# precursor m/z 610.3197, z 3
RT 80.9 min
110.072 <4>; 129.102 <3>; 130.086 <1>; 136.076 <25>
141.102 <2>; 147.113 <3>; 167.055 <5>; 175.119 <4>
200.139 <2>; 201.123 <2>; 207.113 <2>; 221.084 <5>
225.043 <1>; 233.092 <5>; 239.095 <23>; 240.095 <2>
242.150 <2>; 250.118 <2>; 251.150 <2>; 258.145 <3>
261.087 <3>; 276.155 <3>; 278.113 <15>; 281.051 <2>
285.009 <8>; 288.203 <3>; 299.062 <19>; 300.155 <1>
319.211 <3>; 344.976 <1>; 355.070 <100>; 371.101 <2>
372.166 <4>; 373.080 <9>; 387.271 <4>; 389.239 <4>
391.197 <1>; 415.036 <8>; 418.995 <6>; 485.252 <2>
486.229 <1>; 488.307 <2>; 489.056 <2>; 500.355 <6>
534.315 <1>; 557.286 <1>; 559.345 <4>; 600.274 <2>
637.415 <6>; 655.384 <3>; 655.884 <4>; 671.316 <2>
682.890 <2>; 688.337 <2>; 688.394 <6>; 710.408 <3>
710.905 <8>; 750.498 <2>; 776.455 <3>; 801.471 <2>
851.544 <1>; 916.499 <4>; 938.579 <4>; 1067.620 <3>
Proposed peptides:
* YAHIDAK(gg)DIEAVIEK [confident]
Molecular formula: C81H129N21O27 | Precursor mass error: +0.3 ppm | Share of listed intensity explained: 20% | Bond coverage: 12 of 14 | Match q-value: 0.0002 | Protein match: Heat shock protein (A0A0F7SR66) | Protein positions: 689-703 | Order not shown by the fragments: Y1-H3
Peak labels:
ion	m/z
imm H	110.072
y1-H2O	129.102
y1-NH3	130.086
imm Y	136.076
y1	147.113
a2	207.113
y2-H2O	258.145
y2	276.155
b3	372.166
y3	389.239
b4	485.252
y4	488.307
y5	559.345
b5	600.274
b6	671.316
y6	688.394
y7	801.471
y8	916.499

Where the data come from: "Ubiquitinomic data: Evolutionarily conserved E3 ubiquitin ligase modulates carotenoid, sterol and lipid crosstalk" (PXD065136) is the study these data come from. The sample is from Phaffia rhodozyma. The sample: strain: CBS 6938; material: cells; time: 12 h culture; extract: K-ε-GG ubiquitin remnant peptide enrichment. The enzyme used for digestion was trypsin. These are HCD spectra acquired on Q Exactive HF-X.